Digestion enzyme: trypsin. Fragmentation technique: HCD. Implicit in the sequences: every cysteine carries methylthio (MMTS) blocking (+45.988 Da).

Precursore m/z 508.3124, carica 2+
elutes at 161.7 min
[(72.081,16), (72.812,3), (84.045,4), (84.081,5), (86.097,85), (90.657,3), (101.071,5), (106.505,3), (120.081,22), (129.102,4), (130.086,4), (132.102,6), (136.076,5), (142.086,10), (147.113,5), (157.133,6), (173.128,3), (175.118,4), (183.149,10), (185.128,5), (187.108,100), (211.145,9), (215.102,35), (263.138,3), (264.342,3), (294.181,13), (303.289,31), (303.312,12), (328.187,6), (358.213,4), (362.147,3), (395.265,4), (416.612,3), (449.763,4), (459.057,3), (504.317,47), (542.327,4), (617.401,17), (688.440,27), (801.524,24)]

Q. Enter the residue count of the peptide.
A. 9 residues long.

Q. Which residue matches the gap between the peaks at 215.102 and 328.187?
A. A difference of 113.085 is observed; it matches leucine or isoleucine (L/I), residue mass 113.084.

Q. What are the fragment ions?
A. 187.108 is a2 | 86.097 is L/I immonium | 504.317 is y4 | 215.102 is b2 | 688.440 is y6 | 801.524 is y7 | 120.081 is F immonium | 617.401 is y5 | 72.081 is V immonium | 294.181 is y2 | 183.149 is internal LP-CO | 211.145 is internal LP | 157.133 is internal LA-CO | 328.187 is b3 | 185.128 is internal LA | 147.113 is y1 | 84.081 is K-NH3 immonium | 395.265 is internal LALP | 130.086 is y1-NH3 | 358.213 is internal PIF | 129.102 is y1-H2O

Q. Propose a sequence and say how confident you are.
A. DVLALPIFK
Match confidence: 99%

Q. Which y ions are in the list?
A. y1, y2, y4, y5, y6 and y7.

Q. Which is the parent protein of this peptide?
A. Transcription factor CP2-like protein 1 (Tfcp2l1, Q3UNW5), residues 22 to 30; it is shared, with other genes numbering 2.